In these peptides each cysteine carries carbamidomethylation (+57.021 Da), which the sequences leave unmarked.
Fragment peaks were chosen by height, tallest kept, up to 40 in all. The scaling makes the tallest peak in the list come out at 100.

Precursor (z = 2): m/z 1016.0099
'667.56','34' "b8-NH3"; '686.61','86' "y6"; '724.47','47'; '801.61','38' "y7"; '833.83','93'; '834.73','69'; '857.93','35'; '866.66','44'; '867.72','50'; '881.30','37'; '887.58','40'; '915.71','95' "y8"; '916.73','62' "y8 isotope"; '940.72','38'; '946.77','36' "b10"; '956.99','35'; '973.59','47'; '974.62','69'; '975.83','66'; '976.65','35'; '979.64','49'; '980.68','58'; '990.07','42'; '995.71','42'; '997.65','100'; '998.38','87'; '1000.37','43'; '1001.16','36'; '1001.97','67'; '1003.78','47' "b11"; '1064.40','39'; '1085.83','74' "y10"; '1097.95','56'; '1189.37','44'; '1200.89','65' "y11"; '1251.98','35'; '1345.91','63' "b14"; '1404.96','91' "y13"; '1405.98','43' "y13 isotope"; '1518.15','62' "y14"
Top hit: GLAGSQLGFDGINDPDIVSR
ID confidence: 85%
Other candidates: n/a
Modifications: none; Formula: C87H139N25O31; Calculated monoisotopic mass: 2030.0069 Da; Precursor mass error: -0.8 ppm; Measured neutral mass: 2030.005 Da; Peptide ends: one end was not made by the enzyme

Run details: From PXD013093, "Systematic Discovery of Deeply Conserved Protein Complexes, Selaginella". The material is from Selaginella moellendorffii. Conditions of this sample: run type: fraction series; material: green tissue; extract: native protein extract, size exclusion chromatography; fraction: SEC fraction 30. Digest: trypsin. Spectra were acquired on Orbitrap Fusion Lumos. Low-resolution MS/MS; allow 0.5 m/z on fragment masses.